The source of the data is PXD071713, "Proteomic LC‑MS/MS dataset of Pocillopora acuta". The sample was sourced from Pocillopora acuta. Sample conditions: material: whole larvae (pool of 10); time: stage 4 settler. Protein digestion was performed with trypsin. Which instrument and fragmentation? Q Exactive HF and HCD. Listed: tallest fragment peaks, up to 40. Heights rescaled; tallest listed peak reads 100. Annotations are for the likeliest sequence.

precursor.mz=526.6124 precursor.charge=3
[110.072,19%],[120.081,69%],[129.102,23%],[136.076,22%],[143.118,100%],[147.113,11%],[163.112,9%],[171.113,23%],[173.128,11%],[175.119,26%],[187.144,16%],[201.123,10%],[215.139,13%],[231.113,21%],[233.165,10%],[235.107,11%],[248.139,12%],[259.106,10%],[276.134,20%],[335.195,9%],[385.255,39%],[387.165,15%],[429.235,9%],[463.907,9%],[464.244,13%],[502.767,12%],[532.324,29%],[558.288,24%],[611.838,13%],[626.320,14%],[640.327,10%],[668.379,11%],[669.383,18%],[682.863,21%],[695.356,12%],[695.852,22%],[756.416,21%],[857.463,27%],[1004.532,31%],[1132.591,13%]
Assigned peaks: 175.119: y1, 385.255: y3, 532.324: y4, 669.383: y5, 335.195: y5²⁺, 756.416: y6, 857.463: y7, 429.235: y7²⁺, 1004.532: y8, 502.767: y8²⁺, 1132.591: y9, 640.327: y10²⁺, 171.113: b2, 558.288: y9-NH3²⁺, 695.356: y11-H2O²⁺, 695.852: y11-NH3²⁺, 143.118: a2, 248.139: QF-CO internal, 276.134: QF internal, 110.072: imm H, 120.081: imm F
Sequence: GIQFQFTSHFPIR
Match probability: 0.99
Not ruled out: n/a
Modifications: none
Elemental formula: C75H108N20O18
Precursor error: +0.2 ppm
Bond coverage: 10 of 12
Observed mass: 1576.815 Da